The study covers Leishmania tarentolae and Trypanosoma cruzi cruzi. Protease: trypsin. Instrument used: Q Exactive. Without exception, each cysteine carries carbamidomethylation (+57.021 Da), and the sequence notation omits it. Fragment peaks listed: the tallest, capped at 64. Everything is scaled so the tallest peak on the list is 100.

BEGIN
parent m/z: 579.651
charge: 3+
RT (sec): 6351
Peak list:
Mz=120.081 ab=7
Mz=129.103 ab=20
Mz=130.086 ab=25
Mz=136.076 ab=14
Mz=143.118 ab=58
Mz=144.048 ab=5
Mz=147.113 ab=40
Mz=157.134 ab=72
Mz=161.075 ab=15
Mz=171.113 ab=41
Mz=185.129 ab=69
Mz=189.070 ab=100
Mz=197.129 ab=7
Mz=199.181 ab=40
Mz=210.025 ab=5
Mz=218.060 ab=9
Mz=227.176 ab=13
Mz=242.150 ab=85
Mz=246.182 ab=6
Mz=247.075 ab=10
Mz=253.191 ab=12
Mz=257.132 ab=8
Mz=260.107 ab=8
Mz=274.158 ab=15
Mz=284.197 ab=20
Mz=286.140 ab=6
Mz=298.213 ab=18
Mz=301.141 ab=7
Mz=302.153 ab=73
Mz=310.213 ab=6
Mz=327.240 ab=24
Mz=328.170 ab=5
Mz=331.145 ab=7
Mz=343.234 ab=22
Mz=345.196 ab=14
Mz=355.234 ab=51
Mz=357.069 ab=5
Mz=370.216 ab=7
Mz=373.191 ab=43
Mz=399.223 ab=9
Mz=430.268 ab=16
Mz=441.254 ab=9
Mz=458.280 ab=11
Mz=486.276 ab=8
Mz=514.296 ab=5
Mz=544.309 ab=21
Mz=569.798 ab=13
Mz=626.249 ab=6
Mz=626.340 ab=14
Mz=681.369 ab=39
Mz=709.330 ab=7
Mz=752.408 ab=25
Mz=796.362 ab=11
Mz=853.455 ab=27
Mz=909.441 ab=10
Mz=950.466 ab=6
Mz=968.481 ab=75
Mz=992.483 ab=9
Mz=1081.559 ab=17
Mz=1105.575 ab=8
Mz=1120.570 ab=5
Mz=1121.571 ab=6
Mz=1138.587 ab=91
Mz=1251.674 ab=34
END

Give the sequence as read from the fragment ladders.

The precursor is at m/z 579.651, its charge is 3+, and its neutral mass is 1735.931 Da.

From a start of water plus a proton (19.018), the y ions read from the C-terminal end:
y1 147.113: +128.095 = K
y2 246.182: +99.069 = V
y3 343.234: +97.052 = P
y4 430.268: +87.034 = S
y5 544.309: +114.041 = N
y6 681.369: +137.060 = H
y7 752.408: +71.039 = A
y8 853.455: +101.047 = T
y9 968.481: +115.026 = D
y10 1081.559: +113.078 = L/I
y11 1138.587: +57.028 = G
y12 1251.674: +113.087 = L/I
What remains between the final y ion and the whole peptide (MH+)? 485.26 = an unassigned stretch

b ladder from the N-terminus, baseline proton = 1.007:
b2 189.070: +188.063 = tentatively G + M, or S + T, order unknown
b3 302.153: +113.083 = L/I
b4 373.191: +71.038 = A
b5 486.276: +113.085 = L/I

Combined: (188.063 Da)LALLGLDTAHNSPVK. These steps give only the mass of each gap. L = Leu or Ile.

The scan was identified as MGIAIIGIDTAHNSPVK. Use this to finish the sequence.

MG accounts for the 188.063 gap (calc. 188.062).
Whole peptide: calculated 1735.929 Da, measured 1735.931.

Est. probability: 0.99
Labelled peaks: 147.11 (y1 +K) | 246.18 (y2 +V) | 343.23 (y3 +P) | 430.27 (y4 +S) | 544.31 (y5 +N) | 681.37 (y6 +H) | 752.41 (y7 +A) | 853.46 (y8 +T) | 968.48 (y9 +D) | 1081.56 (y10 +I) | 1138.59 (y11 +G) | 569.80 (y11 2+) | 1251.67 (y12 +I) | 626.34 (y12 2+) | 189.07 (b2 +MG) | 302.15 (b3 +I) | 373.19 (b4 +A) | 486.28 (b5 +I) | 129.10 (y1-H2O) | 130.09 (y1-NH3) | 950.47 (y9-H2O) | 1120.57 (y11-H2O) | 1121.57 (y11-NH3) | 161.08 (a2) | 274.16 (a3) | 345.20 (a4) | 458.28 (a5) | 143.12 (int(GI-CO)) | 157.13 (int(IA-CO)) | 171.11 (int(GI)) | 185.13 (int(IA)) | 197.13 (int(PV)) | 199.18 (int(II-CO)) | 227.18 (int(II)) | 242.15 (int(GIA)) | 284.20 (int(IIG)) | 286.14 (int(GID)) | 298.21 (int(IAI)) | 355.23 (int(GIAI)) | 399.22 (int(IGID))